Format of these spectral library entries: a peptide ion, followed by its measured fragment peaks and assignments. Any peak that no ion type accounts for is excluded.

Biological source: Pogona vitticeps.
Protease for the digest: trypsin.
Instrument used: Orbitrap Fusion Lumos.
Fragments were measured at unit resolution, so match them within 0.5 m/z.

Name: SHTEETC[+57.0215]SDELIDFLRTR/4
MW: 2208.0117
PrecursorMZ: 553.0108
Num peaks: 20
326.36 7 b3
334.52 13 b6-H2O 2+
343.37 19 b6 2+
455.41 12 b4
460.86 26 y7 2+
517.36 18 y8 2+
566.35 8 b5-H2O
582.07 82 y9 2+
584.35 39 b5
639.48 73 y10 2+
667.38 34 b6-H2O
674.07 22 y11-H2O 2+
682.99 100 y11 2+
692.52 7 y5
754.25 18 y12-H2O 2+
763.14 59 y12 2+
790.47 11 y6-NH3
807.47 4 y6
813.63 7 y13 2+
845.33 8 b7
Estimated confidence: firm, 99%

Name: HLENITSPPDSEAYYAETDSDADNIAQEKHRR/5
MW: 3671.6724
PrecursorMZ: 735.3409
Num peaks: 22
494.32 18 b4
576.56 17 y9 2+
579.42 10 y4-NH3 or a5
607.39 23 b5
690.47 15 b6-H2O
708.42 13 b6
731.93 13 parent-H2O 5+
770.65 43 y13 2+
777.47 23 b7-H2O
795.46 26 b7
828.17 48 y14 2+ or y21 3+
878.69 65 y15 2+
927.97 17 y24 3+
943.15 56 y16 2+
960.57 100 y25 3+
978.71 54 y17 2+
1060.24 33 y18 2+
1141.75 19 y19 2+ or y30 3+
1177.30 15 y20 2+
1285.32 9 y22 2+
1342.81 8 y23 2+
1391.44 30 y24 2+
Estimated confidence: firm, 99%

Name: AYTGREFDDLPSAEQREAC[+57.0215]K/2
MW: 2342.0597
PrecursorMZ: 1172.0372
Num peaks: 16
791.61 14 y6
919.35 13 b16 2+
922.38 9 b8-H2O
940.53 60 b8
983.45 16 b17 2+
991.51 10 y8
1055.58 100 b9
1078.65 7 y9
1099.30 16 b19 2+
1163.39 87 parent-H2O 2+
1265.61 7 b11
1270.64 11 y11-H2O
1288.67 100 y11
1385.65 7 y12-H2O
1403.69 52 y12
1552.74 16 b14
Estimated confidence: firm, 99%

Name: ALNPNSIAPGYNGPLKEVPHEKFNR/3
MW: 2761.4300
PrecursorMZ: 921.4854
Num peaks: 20
299.23 8 b3
564.50 6 y4
781.43 7 b8
816.51 10 y22-H2O 3+ or y22-NH3 3+
830.38 7 y6
854.21 8 y23-H2O 3+
910.46 6 y7-NH3
927.52 24 y7
943.23 11 y16 2+
991.83 100 y17 2+
1009.66 7 y8-NH3
1083.83 20 y19 2+
1155.67 11 y9
1184.39 15 y21 2+
1223.86 12 y22-H2O 2+
1232.92 54 y22 2+
1283.72 6 y10
1289.83 8 y23 2+
1493.85 6 y12
1981.93 7 y17
Estimated confidence: firm, 99%

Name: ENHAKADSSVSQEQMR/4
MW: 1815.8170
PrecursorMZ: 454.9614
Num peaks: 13
175.19 28 y1
306.18 31 y2
363.19 22 b3-H2O
381.22 26 b3
417.15 27 y3-NH3
434.23 99 y3
470.77 39 b9 2+
520.20 31 b10 2+
563.32 100 y4
580.40 25 b5
691.37 26 y5
778.50 28 y6
922.45 20 b9-H2O
Estimated confidence: firm, 99%